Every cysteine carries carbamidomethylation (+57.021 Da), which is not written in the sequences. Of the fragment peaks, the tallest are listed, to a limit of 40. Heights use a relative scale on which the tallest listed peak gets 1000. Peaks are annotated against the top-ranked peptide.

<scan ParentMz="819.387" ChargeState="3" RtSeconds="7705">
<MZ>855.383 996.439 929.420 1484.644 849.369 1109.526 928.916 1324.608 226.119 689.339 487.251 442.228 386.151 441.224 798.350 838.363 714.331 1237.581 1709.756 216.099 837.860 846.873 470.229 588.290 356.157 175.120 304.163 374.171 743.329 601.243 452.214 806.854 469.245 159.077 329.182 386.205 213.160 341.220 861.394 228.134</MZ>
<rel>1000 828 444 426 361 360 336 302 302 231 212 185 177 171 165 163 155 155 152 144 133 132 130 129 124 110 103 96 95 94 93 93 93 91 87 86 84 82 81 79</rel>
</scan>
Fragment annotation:
  175.120 y1
  304.163 y2
  441.224 y3
  588.290 y4
  689.339 y5
  849.369 y6
  996.439 y7
  1109.526 y8
  1237.581 y9
  1324.608 y10
  1484.644 y11
  806.854 y12++
  1709.756 y13
  855.383 y13++
  928.916 y14++
  159.077 b2
  374.171 b4
  487.251 b5
  846.873 y13-NH3++
  356.157 b4-H2O
  469.245 b5-H2O
  470.229 b5-NH3
  216.099 int. TN
  226.119 int. PQ
  228.134 int. NL
  329.182 int. TNL
  341.220 int. NLL
  386.151 int. PQC
  386.205 int. GTNL
  601.243 int. PQCSQ
  714.331 int. PQCSQI
  929.420 y14++ isotope
Best candidate: TGTNLLFPQCSQIFCTFHER
How sure: very high
Not ruled out: none close
Mods: only the fixed ones; Share of listed intensity explained: 88%; Bonds covered: 17 of 19; Protein: DUF19 domain-containing protein (nspg-14, Q95Y29); Measured neutral mass: 2455.139 Da; Residues the ladder does not order: T1-G2, T3-N4

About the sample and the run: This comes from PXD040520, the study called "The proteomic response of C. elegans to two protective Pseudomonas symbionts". The analysed material came from Caenorhabditis elegans. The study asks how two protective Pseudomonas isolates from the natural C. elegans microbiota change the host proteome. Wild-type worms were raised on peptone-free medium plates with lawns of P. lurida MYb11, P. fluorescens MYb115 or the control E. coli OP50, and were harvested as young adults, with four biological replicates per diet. Recorded for this sample: material: whole body; genotype: wild type; treatment: Escherichia coli OP50 (control); time: 12 h post L4 (young adult); medium: peptone-free medium plates. The protein sample was treated with trypsin for digestion. Tandem mass spectra were obtained on Orbitrap Fusion Lumos by means of HCD fragmentation.